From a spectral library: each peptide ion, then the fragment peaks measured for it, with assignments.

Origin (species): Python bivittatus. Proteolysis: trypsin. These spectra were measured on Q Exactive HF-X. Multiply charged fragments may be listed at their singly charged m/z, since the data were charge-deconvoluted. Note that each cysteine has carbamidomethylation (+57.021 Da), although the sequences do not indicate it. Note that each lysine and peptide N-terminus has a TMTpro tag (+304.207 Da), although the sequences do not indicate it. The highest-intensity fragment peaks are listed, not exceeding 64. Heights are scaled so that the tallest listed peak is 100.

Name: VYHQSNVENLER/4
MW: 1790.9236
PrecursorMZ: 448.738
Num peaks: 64
110.072 66 imm H
112.087 7 imm R-NH3
116.071 7
136.076 25 imm Y
155.093 5
158.093 11 y1-NH3
166.061 6
175.119 63 y1
183.113 5
200.140 10 int NL-CO
209.810 12
228.135 6 int NL
235.144 14
266.125 14 int HQ
269.124 9
273.135 6 int YH-CO
284.103 10
286.151 13 y2-H2O
287.135 12 y2-NH3
294.145 8
301.130 36 int YH
304.162 41 y2
305.215 6 whole tag
323.225 100
364.251 7
382.187 5
400.198 23
417.246 31 y3
427.230 5
429.189 5 int YHQ
506.290 8
514.263 28 y4-NH3
528.257 5
531.289 86 y4
542.258 9
605.355 6
625.293 12
634.348 11
642.321 11 y5-H2O
643.303 18 y5-NH3
657.364 7
660.331 22 y5
705.421 5
711.321 8
725.389 13
743.412 10
771.408 36
842.480 21
870.476 19
889.448 7
919.496 8 b5
934.469 18
988.516 16
999.517 11
1005.544 20 a6
1016.510 12 b6-NH3
1033.539 54 b6
1104.612 31 a7
1132.608 21 b7
1162.583 7
1184.634 7
1189.650 8
1344.770 8
1375.705 6 b9
Posterior probability: 99%

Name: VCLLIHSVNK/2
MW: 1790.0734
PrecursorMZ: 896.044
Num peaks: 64
110.072 5 imm H
120.081 1
136.076 4
138.055 1
173.150 1
175.119 3
223.108 2
230.170 12
232.177 2
233.180 6
251.103 3
269.150 1
288.203 2
305.215 12 whole tag
323.225 7
376.288 5 a1
387.206 1 int CLL
388.288 6
404.283 19 b1
433.274 1
451.320 16 y1
548.338 1 y2-NH3
564.314 10 b2
565.363 16 y2
642.281 2
649.403 3 a3
664.431 10 y3
677.398 19 b3
694.407 1 y9 2+
713.319 2
751.463 24 y4
762.487 4 a4
782.462 1
790.482 38 b4
799.952 2
870.509 3 y5-H2O
875.573 2 a5
888.523 33 y5
903.566 30 b5
965.579 1
1001.608 13 y6
1012.631 4 a6
1040.625 13 b6
1099.661 1 a7
1109.645 4 b7-H2O
1114.691 6 y7
1127.659 7 b7
1208.713 4 b8-H2O
1226.720 2 b8
1227.780 3 y8
1298.666 3
1340.764 6 b9
1358.777 2
1387.808 7 y9
1486.875 2
1558.911 2
1561.922 3
1612.924 5
1616.938 6
1629.943 32
1634.962 59
1662.896 3
1773.061 10
1791.081 100 precursor
Posterior probability: 99%